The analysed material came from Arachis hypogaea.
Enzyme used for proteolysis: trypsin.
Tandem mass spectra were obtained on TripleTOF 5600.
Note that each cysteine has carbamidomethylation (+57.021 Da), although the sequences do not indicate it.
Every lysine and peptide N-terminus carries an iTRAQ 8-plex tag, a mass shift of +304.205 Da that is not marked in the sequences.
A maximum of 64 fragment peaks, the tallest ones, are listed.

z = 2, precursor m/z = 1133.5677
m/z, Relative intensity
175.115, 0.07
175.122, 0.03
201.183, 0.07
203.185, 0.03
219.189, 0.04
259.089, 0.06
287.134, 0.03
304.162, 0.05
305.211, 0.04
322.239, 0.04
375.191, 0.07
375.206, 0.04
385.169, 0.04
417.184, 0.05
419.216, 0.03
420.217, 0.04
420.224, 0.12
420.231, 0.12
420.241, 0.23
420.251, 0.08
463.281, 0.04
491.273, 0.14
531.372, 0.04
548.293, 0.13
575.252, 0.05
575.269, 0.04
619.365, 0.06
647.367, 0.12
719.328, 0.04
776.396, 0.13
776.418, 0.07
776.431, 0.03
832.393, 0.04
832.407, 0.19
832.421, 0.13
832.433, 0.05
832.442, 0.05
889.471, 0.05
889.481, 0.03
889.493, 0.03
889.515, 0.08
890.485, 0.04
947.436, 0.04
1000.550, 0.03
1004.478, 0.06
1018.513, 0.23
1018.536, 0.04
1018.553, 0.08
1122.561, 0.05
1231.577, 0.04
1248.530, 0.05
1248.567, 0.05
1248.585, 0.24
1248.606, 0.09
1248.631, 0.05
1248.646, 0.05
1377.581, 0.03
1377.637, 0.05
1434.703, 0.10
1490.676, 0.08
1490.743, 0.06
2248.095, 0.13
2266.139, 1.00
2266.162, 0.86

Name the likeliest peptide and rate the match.
DAGVEIEPFGDLNTEAER
Probability: 99%
Close rivals: none in contention

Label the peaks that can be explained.
y1 (175.122), y2 (304.162), y3 (375.206), y6 (719.328), y7 (832.421), y8 (947.436), y9 (1004.478), y11 (1248.585), y12 (1377.637), b1 (420.241), b2 (491.273), b3 (548.293), b4 (647.367), b5 (776.418), b6 (889.493), b7 (1018.536), b11 (1434.703), y2-NH3 (287.134), y11-NH3 (1231.577), a2 (463.281), intact tag (305.211)